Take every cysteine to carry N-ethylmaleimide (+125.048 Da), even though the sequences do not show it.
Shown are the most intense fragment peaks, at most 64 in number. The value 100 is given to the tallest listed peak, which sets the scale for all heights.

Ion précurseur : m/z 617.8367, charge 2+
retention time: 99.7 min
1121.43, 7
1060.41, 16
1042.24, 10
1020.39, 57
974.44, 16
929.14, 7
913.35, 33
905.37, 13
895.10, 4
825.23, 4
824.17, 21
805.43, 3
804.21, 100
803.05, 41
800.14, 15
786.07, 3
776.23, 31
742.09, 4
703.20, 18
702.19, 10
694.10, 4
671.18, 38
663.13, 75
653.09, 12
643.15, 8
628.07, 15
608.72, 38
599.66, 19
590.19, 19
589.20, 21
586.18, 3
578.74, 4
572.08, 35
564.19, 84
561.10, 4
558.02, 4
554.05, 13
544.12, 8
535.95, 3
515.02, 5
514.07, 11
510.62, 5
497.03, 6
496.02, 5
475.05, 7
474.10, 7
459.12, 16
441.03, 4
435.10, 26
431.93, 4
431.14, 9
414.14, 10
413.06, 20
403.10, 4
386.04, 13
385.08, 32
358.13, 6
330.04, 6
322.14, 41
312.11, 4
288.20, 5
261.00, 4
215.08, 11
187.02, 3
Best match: LTDELVELFR - 0.99
Formula: C56H91N13O18; Monoisotopic mass: 1233.6605 Da; Intensity explained: 55%; Bond coverage: 9 of 9; Measured neutral mass: 1233.659 Da; Residues whose order the peaks leave open: none
What each peak is: 322.14: y2, 435.10: y3, 564.19: y4, 663.13: y5, 776.23: y6, 905.37: y7, 1020.39: y8, 510.62: y8^2, 1121.43: y9, 561.10: y9^2, 215.08: b2, 330.04: b3, 459.12: b4, 572.08: b5, 671.18: b6, 800.14: b7, 913.35: b8, 1060.41: b9, 312.11: b3-H2O, 441.03: b4-H2O, 554.05: b5-H2O, 187.02: a2, 431.14: a4, 544.12: a5, 643.15: a6, 608.72: precursor-H2O^2

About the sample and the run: Protein digestion was performed with trypsin. The instrument in this experiment was Orbitrap Fusion Lumos; ions were fragmented by CID. Fragments were measured at unit resolution, so match them within 0.5 m/z.